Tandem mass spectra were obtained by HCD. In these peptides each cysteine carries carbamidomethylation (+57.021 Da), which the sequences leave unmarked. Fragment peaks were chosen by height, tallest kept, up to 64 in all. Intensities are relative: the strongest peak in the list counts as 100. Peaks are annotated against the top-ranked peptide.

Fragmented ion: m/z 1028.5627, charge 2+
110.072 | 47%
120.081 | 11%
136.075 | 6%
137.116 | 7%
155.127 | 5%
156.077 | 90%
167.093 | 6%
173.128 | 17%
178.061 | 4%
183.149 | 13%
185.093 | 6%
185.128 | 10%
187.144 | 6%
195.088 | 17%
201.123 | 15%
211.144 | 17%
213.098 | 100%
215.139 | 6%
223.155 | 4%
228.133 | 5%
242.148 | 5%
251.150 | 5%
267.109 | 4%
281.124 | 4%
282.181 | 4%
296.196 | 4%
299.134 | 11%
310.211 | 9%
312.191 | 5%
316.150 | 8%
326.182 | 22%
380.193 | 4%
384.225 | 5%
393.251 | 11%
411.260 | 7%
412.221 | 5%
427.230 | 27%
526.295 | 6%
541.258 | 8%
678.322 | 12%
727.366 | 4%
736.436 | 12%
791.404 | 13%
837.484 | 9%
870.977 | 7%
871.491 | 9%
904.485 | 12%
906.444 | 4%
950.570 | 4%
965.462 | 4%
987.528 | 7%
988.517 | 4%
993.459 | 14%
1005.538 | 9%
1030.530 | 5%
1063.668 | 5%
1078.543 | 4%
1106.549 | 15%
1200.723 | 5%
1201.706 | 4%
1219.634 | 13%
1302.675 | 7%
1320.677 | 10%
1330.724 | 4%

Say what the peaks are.
110.07 = immonium H, 156.08 = y1, 173.13 = a2, 183.15 = int PL-CO, 185.09 = int PS, 187.14 = int IT-CO, 195.09 = y2-H2O, 201.12 = b2, 211.14 = int PL, 213.10 = y2, 215.14 = int IT, 223.16 = int HL-CO, 228.13 = int NL, 251.15 = int HL, 267.11 = int EH, 281.12 = int PSN-H2O, 299.13 = int PSN, 310.21 = int PLV, 312.19 = int ITP, 316.15 = b3, 326.18 = y3, 380.19 = int LEH, 411.26 = int TPLV, 412.22 = int PSNL, 427.23 = y4, 526.30 = y5, 541.26 = int PSNLE, 678.32 = int PSNLEH, 727.37 = b7, 736.44 = y7, 837.48 = y8, 870.98 = y16^2+, 950.57 = y9, 965.46 = a9, 993.46 = b9, 1106.55 = b10, 1200.72 = y11, 1219.63 = b11, 1302.68 = b12-H2O, 1320.68 = b12

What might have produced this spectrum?
1. SLDPSNLEHLITPLVTIGH 99%

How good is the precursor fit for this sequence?
From the calculated m/z, 1028.5573, an error of +5.2 ppm follows.

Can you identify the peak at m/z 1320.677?
m/z 1320.677 represents b12, namely the first 12 residues (SLDPSNLEHLIT), charge 1+.

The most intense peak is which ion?
The peak at m/z 213.098 belongs to y2, i.e. the last 2 residues (GH), charge 1+.

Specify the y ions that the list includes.
y1, y2, y3, y4, y5, y7, y8, y9, y11 and y16.